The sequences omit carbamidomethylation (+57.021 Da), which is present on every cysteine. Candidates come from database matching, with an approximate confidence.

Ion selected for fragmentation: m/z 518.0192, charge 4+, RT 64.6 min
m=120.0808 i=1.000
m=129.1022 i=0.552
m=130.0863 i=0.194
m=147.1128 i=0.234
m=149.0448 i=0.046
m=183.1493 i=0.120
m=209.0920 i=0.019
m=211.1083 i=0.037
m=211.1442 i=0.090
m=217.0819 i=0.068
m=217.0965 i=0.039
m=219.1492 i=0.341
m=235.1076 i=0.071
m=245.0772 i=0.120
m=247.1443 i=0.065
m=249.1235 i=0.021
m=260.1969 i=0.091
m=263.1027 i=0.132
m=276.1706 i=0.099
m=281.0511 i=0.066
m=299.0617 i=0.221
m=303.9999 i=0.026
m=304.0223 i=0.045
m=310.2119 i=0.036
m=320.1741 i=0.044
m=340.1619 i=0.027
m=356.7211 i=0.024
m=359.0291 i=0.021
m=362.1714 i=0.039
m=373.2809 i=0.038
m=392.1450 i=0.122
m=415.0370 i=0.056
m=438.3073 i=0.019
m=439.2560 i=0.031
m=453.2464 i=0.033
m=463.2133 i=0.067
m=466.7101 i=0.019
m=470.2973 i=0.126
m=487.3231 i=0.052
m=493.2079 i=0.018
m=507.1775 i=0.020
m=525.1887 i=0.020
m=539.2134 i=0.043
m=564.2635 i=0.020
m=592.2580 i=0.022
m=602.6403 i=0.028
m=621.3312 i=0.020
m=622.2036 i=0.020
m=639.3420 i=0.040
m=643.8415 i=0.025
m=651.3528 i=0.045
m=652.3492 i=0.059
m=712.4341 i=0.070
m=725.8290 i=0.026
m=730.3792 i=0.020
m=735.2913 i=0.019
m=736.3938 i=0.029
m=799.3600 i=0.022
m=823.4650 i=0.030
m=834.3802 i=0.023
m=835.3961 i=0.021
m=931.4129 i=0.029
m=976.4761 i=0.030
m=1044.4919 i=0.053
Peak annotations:
mz,ion
147.11,y1
260.20,y2
373.28,y3
487.32,y4
712.43,y6
356.72,y6^2
652.35,y11^2
247.14,b2
362.17,b3
129.10,y1-H2O
130.09,y1-NH3
470.30,y4-NH3
976.48,y8-H2O
219.15,a2
183.15,internal PL-CO
211.14,internal PL
217.08,internal DE-CO
235.11,internal FD-CO
245.08,internal DE
263.10,internal FD
276.17,internal FK
310.21,internal PLV
340.16,internal PQN
392.15,internal FDE
438.31,internal KPLV
439.26,internal PLVE
453.25,internal PQNL
539.21,internal FDEF
592.26,internal PLVEE[+23.9581]
120.08,immonium F
Candidate: VFDEFKPLVEEPQNLIK with an aluminium ion in place of three protons (+23.958 Da); the site is not settled (0.90)
From protein: Albumin (ALB, P02768) | Protein positions: 397-413

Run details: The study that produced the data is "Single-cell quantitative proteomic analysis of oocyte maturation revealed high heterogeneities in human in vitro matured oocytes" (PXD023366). The sample material stems from Homo sapiens. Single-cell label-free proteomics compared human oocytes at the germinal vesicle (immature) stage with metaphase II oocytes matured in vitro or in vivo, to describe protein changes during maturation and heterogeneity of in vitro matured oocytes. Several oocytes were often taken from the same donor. The sample: material: oocyte (single cell); time: metaphase II; treatment: in vitro maturation. The digestion used trypsin. The peptide ions were fragmented by HCD; the mass spectrometer was Q Exactive HF.